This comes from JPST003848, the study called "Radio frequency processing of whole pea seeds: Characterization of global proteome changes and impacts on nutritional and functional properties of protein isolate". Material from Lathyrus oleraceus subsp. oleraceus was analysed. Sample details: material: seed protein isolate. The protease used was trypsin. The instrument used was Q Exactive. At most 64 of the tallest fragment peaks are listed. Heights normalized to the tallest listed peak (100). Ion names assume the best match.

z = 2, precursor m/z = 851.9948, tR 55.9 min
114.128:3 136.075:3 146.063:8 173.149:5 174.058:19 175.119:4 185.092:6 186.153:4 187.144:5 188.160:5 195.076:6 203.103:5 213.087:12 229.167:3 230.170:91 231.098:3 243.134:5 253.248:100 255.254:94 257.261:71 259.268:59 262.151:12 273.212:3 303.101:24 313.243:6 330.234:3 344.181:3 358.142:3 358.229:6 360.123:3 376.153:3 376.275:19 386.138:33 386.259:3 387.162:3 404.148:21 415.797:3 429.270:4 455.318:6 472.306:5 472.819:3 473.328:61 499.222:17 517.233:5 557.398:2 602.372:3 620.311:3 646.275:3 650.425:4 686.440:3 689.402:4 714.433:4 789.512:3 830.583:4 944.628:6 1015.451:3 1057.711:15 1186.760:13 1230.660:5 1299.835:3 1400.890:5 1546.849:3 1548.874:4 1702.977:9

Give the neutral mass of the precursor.
First m/z − 1.00728, then × 2: 1701.975 Da.

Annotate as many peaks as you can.
376.275  y1+
473.328  y2+
830.583  y3+
944.628  y4+
1057.711  y5+
1186.760  y6+
1299.835  y7+
650.425  y7++
1400.890  y8+
174.058  b1+
303.101  b2+
404.148  b3+
517.233  b4+
646.275  b5+
1230.660  b8+
455.318  y2-H2O+
386.138  b3-H2O+
499.222  b4-H2O+
146.063  a1+
376.153  a3+
1702.977  prec+
344.181  int. ETI
714.433  int. ELNK(+229.16)
230.170  tag ion

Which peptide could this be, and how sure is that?
(+42.01)-METIELNK(+229.16)PK(+229.16)
How sure: 99%

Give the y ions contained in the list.
y1, y2, y3, y4, y5, y6, y7 and y8.

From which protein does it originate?
Thioredoxin-like protein cxxs1 (KIW84_015597, A0A9D5H0M8, Pisum sativum), residues 1 to 10.

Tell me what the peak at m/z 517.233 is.
m/z 517.233 is due to b4+, that is, the first 4 residues (METI), charge 1+.